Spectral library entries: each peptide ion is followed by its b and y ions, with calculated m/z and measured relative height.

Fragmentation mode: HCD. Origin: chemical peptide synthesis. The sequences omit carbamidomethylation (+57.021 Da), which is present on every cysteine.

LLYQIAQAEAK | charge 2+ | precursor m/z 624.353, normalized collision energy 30
147.113|8% (y1)
218.150|16% (y2)
227.175|71% (b2)
309.166|1% (y6++)
347.193|8% (y3)
390.239|10% (b3)
418.230|19% (y4)
429.738|3% (y8++)
511.269|14% (y9++)
518.297|14% (b4)
546.288|17% (y5)
567.811|1% (y10++)
617.325|89% (y6)
631.381|4% (b5)
702.419|2% (b6)
730.409|100% (y7)
858.468|53% (y8)
1021.531|91% (y9)
1134.615|9% (y10)

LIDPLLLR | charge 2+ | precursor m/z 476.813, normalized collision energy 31
175.119|7% (y1)
227.175|16% (b2)
288.203|3% (y2)
306.216|14% (y5++)
342.202|8% (b3)
363.729|2% (y6++)
401.287|7% (y3)
439.255|2% (b4)
514.371|6% (y4)
611.424|100% (y5)
726.451|67% (y6)
839.535|6% (y7)

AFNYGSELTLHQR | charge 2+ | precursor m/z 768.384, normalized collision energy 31
175.119|15% (y1)
219.113|26% (b2)
303.178|17% (y2)
333.156|30% (b3)
440.236|28% (y3)
492.267|4% (y8++)
496.219|3% (b4)
520.778|6% (y9++)
553.320|15% (y4)
602.309|17% (y10++)
654.368|33% (y5)
659.331|11% (y11++)
732.865|6% (y12++)
767.452|35% (y6)
769.315|2% (b7)
896.495|22% (y7)
983.527|42% (y8)
1040.548|100% (y9)
1096.531|2% (b10)
1203.612|44% (y10)
1233.590|2% (b11)
1317.655|23% (y11)